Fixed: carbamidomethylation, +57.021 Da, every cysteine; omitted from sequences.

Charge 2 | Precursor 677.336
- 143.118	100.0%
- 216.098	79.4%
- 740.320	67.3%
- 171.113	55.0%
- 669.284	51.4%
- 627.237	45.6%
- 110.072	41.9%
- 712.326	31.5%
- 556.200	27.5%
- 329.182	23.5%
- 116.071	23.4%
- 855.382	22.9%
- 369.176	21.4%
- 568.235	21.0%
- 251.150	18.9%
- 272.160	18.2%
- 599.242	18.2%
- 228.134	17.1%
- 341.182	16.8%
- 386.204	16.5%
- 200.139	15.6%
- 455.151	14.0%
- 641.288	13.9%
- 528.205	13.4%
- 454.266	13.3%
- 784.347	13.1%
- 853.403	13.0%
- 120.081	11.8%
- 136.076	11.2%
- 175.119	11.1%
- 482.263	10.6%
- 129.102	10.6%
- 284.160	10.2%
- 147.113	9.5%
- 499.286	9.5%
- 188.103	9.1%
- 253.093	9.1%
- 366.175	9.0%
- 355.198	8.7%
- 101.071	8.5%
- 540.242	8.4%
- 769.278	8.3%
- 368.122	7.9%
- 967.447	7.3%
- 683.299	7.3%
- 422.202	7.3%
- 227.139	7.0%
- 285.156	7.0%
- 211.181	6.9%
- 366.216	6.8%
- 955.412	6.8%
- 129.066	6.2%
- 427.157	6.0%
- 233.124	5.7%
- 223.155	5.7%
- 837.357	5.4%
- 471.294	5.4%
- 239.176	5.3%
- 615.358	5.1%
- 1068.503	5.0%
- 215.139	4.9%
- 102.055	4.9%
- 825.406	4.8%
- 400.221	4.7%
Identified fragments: a2 (143.118), b2 (171.113), immonium H (110.072), ITN internal (329.182), y1 (116.071), y8 (855.382), b4-NH3 (369.176), b3 (272.160), b4 (386.204), SDDH internal (455.151), y7 (784.347), b5-NH3 (482.263), b5 (499.286), DHL internal (366.175), DDH internal (368.122), y6 (683.299), y3 (366.216), a5 (471.294), TNLA internal (400.221)
Suggested sequence: GITNLATSDDHLP
Assignment confidence: 0.99
Other candidates: nothing close
Matched intensity: 38% | Bond coverage: 8 of 12 | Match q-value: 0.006 | From protein: Glycine--tRNA ligase (GARS1, A0A8C0MSY5) | Protein's organism: Canis lupus | Neutral mass: 1352.657 Da | Stretches of unproven order: G1-I2, S8-D10, H11-L12

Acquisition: Taxonomy: Canis lupus familiaris. Sample conditions: strain: adipose-derived mesenchymal stem cells; material: secretome (conditioned culture medium); health: healthy donor; medium: serum-free DMEM low glucose, 48 h; extract: TCA/deoxycholate protein precipitation, trypsin digest. Digestion was done with trypsin. Mass spectrometer used: Q Exactive Plus.